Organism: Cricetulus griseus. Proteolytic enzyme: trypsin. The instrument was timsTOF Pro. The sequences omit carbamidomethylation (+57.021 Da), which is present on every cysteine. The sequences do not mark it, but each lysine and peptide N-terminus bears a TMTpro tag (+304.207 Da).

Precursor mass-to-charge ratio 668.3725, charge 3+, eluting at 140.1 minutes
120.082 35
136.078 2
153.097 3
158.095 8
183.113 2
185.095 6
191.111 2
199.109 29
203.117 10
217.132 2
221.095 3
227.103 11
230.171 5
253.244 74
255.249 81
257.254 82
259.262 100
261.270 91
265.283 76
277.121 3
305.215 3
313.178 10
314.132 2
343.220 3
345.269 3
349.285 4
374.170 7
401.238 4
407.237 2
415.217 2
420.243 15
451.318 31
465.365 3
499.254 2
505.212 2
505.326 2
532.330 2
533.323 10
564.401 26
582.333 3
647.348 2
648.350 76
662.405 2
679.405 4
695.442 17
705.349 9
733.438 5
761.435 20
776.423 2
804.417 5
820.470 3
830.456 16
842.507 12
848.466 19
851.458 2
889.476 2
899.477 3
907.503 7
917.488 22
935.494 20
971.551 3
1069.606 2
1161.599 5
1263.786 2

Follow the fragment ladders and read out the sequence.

The neutral mass of the precursor (m/z 668.3725, 3+) is 2002.096 Da.

Series: y; read from: C-terminus; start: water plus a proton (19.018):
y1 451.318: +432.300 = K(+304.21)
y2 564.401: +113.083 = L/I
y3 695.442: +131.041 = M
y4 842.507: +147.065 = F
y5 971.551: +129.044 = E
Last y ion to MH+: 1031.55 = residues not identified by this step

In the b series, reading runs from the N-terminus and begins at a proton (1.007):
b1 420.243: +419.236 = D with the terminal +304.21
b2 533.323: +113.080 = L/I
b3 648.350: +115.027 = D
b4 761.435: +113.085 = L/I
b5 848.466: +87.031 = S
b6 935.494: +87.028 = S
b8 1161.599: +226.105 = a gap that may be E + P (this step gives no order)

From b 935.494, y 971.551 and the neutral mass: 97.07 = P

Sequence matched: DIDISSPEFMIK (theoretical mass 2002.094 Da). Caveat: nothing in these steps tells L from I.

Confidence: near certain, 99%
Annotation:
m/z 648.350: b(3)
m/z 120.082: imm. F
m/z 451.318: y(1)
m/z 564.401: y(2)
m/z 917.488: b(6)-H2O
m/z 761.435: b(4)
m/z 935.494: b(6)
m/z 848.466: b(5)
m/z 695.442: y(3)
m/z 830.456: b(5)-H2O
m/z 420.243: b(1)
m/z 842.507: y(4)
m/z 533.323: b(2)
m/z 374.170: int(PEF)
m/z 907.503: a(6)
m/z 1161.599: b(8)
m/z 733.438: a(4)
m/z 305.215: intact tag
m/z 971.551: y(5)
m/z 820.470: a(5)
m/z 505.326: a(2)
m/z 314.132: int(SPE)
m/z 505.212: int(PEFM)